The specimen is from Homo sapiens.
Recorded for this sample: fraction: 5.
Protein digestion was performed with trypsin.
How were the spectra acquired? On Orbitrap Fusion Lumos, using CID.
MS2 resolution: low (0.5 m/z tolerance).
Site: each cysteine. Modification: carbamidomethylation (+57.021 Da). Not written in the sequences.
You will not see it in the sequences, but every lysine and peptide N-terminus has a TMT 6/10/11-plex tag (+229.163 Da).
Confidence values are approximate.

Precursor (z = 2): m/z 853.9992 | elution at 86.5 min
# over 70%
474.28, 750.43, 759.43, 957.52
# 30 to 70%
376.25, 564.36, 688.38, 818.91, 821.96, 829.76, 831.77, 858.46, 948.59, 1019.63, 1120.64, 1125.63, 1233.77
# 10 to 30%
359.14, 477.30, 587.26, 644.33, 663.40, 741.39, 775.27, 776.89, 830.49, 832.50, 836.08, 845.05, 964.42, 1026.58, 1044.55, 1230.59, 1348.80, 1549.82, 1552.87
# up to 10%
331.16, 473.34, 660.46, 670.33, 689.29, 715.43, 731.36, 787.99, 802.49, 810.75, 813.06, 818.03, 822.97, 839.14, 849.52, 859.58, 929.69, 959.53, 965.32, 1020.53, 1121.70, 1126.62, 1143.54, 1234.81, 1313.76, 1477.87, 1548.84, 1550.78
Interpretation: EDLTAVVSVSTK (high)
Formula: C69[13C]8H133N15[15N]2O25
Theoretical neutral mass: 1705.9868 Da
Error: -1.7 ppm
Intensity explained: 72%
Protein match: Tight junction protein 2 (TJP2, Q9UDY2)
Location: 704-715
Neutral mass: 1705.984 Da
Order not shown by the fragments: none
Annotated peaks: 331.16 is a1, 359.14 is b1, 376.25 is y1, 474.28 is b2, 477.30 is y2, 564.36 is y3, 587.26 is b3, 660.46 is a4, 663.40 is y4, 670.33 is b4-H2O, 688.38 is b4, 689.29 is b4+i, 731.36 is a5, 741.39 is b5-H2O, 750.43 is y5, 759.43 is b5, 830.49 is a6, 832.50 is y6-NH3, 845.05 is precursor-H2O^2, 849.52 is y6, 858.46 is b6, 859.58 is b6+i, 929.69 is a7, 948.59 is y7, 957.52 is b7, 1019.63 is y8, 1020.53 is y8+i, 1026.58 is b8-H2O, 1044.55 is b8, 1120.64 is y9, 1121.70 is y9+i, 1125.63 is b9-H2O, 1143.54 is b9, 1230.59 is b10, 1233.77 is y10, 1234.81 is y10+i, 1313.76 is b11-H2O, 1348.80 is y11